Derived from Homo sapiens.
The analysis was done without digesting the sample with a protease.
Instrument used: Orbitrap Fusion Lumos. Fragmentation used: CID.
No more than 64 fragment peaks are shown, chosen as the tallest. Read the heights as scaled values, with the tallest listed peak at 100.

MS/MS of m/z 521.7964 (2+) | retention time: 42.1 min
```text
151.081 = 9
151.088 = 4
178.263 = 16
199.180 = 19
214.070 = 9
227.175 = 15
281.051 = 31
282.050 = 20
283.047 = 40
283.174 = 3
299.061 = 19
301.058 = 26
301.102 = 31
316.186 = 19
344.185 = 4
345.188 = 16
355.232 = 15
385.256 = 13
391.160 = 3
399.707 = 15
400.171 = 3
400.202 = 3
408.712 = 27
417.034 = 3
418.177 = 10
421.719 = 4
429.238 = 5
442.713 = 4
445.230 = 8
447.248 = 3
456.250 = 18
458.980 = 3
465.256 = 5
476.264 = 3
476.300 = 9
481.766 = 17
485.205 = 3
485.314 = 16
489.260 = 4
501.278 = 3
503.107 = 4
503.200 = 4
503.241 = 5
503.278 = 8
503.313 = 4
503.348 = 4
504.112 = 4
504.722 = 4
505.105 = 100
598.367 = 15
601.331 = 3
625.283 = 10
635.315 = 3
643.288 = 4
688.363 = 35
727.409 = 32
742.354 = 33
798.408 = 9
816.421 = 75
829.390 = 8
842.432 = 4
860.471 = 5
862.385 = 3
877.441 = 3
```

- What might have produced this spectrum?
  IIQSREPSL
Probability correct: 0.99

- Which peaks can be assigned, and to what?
  316.186 -> y3+; 445.230 -> y4+; 601.331 -> y5+; 688.363 -> y6+; 816.421 -> y7+; 408.712 -> y7++; 465.256 -> y8++; 227.175 -> b2+; 355.232 -> b3+; 598.367 -> b5+; 727.409 -> b6+; 456.250 -> b8++; 798.408 -> y7-H2O+; 399.707 -> y7-H2O++; 400.202 -> y7-NH3++; 447.248 -> b8-H2O++; 199.180 -> a2+

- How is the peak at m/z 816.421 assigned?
  The peak at m/z 816.421 belongs to y7+, i.e. the last 7 residues (QSREPSL), charge 1+.

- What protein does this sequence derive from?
  Bromodomain-containing protein 4 (BRD4, O60885), residues 636 to 644 (shared; other genes: 2).